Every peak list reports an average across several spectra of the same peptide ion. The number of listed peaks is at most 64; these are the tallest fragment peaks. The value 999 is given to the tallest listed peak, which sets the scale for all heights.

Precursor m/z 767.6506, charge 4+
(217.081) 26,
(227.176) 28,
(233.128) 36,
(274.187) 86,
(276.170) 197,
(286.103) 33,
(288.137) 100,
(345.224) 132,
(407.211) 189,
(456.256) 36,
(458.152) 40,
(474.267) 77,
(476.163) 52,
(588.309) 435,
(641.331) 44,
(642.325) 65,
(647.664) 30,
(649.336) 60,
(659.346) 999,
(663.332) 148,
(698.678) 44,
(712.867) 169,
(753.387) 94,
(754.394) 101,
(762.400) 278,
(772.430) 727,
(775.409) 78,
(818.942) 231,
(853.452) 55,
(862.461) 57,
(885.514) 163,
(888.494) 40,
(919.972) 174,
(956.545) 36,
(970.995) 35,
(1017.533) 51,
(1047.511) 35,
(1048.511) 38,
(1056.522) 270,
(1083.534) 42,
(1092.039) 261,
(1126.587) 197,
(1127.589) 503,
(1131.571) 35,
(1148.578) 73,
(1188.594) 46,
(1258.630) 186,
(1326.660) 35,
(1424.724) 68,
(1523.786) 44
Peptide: LADRGYVLENGHVVLSDTGDALLANEAVR (prob. 99%)
Molecular formula: C132H215N39O45
Explained intensity: 72%
Backbone bonds with an ion: 20 of 28
Protein match: High-affinity branched-chain amino acid transport ATP-binding protein LivF (livF, P22731)
Protein's organism: Escherichia coli
Residues whose order the peaks leave open: L1-R4, G5-V7, T18-D20, V28-R29
Ions assigned:
- 274.187: y2
- 345.224: y3
- 474.267: y4
- 588.309: y5
- 659.346: y6
- 772.430: y7
- 885.514: y8
- 956.545: y9
- 456.256: b4
- 775.409: b7
- 888.494: b8
- 1017.533: b9
- 1131.571: b10
- 1188.594: b11
- 663.332: b12^2
- 1424.724: b13
- 712.867: b13^2
- 1523.786: b14
- 762.400: b14^2
- 818.942: b15^2
- 862.461: b16^2
- 919.972: b17^2
- 1056.522: b20^2
- 1092.039: b21^2
- 1148.578: b22^2
- 641.331: y6-H2O
- 642.325: y6-NH3
- 1326.660: y13-H2O
- 853.452: b16-H2O^2
- 1047.511: b20-H2O^2
- 1083.534: b21-NH3^2
- 217.081: internal DT
- 227.176: internal LL

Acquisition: The biological source of the sample is Escherichia coli. Precursor fragmentation: HCD.